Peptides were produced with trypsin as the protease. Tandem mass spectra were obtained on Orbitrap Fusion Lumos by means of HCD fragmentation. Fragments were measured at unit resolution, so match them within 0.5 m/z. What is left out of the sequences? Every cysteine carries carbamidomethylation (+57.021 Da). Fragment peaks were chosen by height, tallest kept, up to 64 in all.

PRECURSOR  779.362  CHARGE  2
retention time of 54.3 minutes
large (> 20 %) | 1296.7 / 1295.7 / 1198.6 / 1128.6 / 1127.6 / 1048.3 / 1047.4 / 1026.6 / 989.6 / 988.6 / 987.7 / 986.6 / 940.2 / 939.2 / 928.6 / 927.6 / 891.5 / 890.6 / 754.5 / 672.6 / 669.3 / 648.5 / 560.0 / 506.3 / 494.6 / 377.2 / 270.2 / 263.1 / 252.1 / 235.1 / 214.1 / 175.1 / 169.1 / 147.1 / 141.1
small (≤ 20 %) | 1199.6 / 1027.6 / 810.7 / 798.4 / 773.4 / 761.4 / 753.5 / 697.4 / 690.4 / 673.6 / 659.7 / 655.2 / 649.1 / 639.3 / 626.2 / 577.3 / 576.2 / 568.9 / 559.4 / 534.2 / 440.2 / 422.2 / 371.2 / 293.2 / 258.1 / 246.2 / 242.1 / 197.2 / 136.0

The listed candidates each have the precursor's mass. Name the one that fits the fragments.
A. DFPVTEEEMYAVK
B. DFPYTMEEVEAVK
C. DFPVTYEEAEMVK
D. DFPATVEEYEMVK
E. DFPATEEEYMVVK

Choose D, DFPATVEEYEMVK. Per candidate, the matched b and y ions number 8 for A, 6 for B, 10 for C, 13 for D and 9 for E.

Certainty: almost certain
Labelled peaks:
m/z 1127.6: y(9)
m/z 927.6: y(7)
m/z 235.1: a(2)
m/z 648.5: y(11)++
m/z 1198.6: y(10)
m/z 1026.6: y(8)
m/z 1128.6: y(9) iso1
m/z 1295.7: y(11)
m/z 147.1: y(1)
m/z 669.3: y(5)
m/z 506.3: y(4)
m/z 377.2: y(3)
m/z 1296.7: y(11) iso1
m/z 263.1: b(2)
m/z 928.6: y(7) iso1
m/z 798.4: y(6)
m/z 136.0: Imm-Y
m/z 1199.6: y(10) iso1
m/z 1027.6: y(8) iso1
m/z 246.2: y(2)